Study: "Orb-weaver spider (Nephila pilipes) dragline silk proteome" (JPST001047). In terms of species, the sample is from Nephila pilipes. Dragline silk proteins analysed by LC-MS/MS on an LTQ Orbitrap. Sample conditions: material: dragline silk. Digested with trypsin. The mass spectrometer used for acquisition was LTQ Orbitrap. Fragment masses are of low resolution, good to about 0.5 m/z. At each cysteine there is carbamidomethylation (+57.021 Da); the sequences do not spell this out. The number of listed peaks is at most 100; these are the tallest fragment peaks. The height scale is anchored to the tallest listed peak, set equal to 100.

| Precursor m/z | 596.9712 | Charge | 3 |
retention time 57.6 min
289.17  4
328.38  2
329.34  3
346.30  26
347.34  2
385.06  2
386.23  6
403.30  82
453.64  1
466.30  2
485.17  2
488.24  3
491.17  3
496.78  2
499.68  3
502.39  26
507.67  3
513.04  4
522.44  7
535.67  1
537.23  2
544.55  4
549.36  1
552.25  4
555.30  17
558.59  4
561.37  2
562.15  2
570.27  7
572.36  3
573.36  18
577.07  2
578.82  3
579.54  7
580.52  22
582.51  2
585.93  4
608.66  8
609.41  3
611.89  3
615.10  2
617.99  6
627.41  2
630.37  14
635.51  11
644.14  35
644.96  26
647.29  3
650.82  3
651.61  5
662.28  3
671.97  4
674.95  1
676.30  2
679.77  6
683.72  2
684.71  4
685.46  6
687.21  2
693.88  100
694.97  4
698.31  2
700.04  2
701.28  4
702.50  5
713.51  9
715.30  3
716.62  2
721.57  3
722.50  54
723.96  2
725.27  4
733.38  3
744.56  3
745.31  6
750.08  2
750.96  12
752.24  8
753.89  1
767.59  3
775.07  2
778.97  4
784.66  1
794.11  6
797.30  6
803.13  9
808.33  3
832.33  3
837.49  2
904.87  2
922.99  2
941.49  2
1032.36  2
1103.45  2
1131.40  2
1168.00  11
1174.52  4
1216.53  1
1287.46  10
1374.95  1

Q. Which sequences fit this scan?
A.
#1 AIAEGLGNASGFGAAVGGNR, 99%

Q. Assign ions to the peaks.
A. 693.88 (b16(2+)); 403.30 (y4); 722.50 (b17(2+)); 644.14 (y7 or b15(2+)); 502.39 (y5); 346.30 (y3); 580.52 (y13-18(2+)); 573.36 (y6); 555.30 (b6 or y6-18); 750.96 (b18(2+)); 635.51 (b15-18(2+)); 1287.46 (b15); 713.51 (b17-18(2+)); 803.13 (y18(2+)); 386.23 (y4-17); 617.99 (y14(2+)); 701.28 (y8); 289.17 (y2); 767.59 (y17(2+)); 627.41 (y7-17); 496.78 (y11(2+)); 941.49 (b11)